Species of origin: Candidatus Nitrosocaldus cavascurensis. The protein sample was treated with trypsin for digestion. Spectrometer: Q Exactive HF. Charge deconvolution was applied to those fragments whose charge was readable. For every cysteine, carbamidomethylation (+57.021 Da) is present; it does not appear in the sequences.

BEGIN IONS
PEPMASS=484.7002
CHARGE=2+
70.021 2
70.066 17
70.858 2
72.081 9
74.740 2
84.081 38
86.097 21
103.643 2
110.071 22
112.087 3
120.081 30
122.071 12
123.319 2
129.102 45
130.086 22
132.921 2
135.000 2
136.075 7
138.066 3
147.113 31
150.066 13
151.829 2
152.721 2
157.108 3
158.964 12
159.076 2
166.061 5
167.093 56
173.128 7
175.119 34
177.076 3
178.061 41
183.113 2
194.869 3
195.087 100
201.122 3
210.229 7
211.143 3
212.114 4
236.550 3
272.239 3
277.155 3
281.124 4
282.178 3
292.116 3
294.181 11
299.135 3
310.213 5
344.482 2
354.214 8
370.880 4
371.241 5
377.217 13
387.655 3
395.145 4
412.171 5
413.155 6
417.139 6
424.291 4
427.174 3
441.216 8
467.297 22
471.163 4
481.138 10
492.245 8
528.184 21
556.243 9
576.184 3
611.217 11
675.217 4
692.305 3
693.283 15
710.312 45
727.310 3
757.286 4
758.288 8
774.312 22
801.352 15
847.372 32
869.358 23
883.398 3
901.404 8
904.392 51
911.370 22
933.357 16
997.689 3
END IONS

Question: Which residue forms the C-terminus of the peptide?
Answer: Lysine, symbol K.

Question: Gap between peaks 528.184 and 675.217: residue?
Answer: Observed difference: 147.033. Matching residue: methionine (M) with oxidation. Residue mass: 147.035.

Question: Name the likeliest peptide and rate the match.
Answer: GHW(+31.99)DM(+15.99)FK
Confidence: 90%

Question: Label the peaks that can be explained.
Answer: 84.081 is immonium K-NH3, 110.071 is immonium H, 120.081 is immonium F, 129.102 is y1-H2O, 130.086 is y1-NH3, 147.113 is y1, 167.093 is a2, 177.076 is b2-H2O, 195.087 is b2, 277.155 is y2-NH3, 294.181 is y2, 377.217 is y3-CH4SO, 387.655 is y5(2+), 395.145 is b3-H2O, 413.155 is b3, 441.216 is y3, 471.163 is int HW(+31.99)D, 481.138 is int W(+31.99)DM(+15.99), 492.245 is y4-CH4SO, 528.184 is b4, 556.243 is y4, 611.217 is b5-CH4SO, 675.217 is b5, 710.312 is y5-CH4SO, 757.286 is y5-NH3, 758.288 is b6-CH4SO, 774.312 is y5, 847.372 is y6-CH4SO, 911.370 is y6

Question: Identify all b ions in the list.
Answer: b2, b3, b4 and b5.

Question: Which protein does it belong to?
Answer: Peptide/opine/nickel ABC uptake transporter, substrate-binding protein (NCAV_0776, A0A2K5AQR5), residues 686 to 692.

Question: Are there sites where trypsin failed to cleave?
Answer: None.

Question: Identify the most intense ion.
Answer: The signal at m/z 195.087 is annotated b2: the first 2 residues (GH), charge 1+.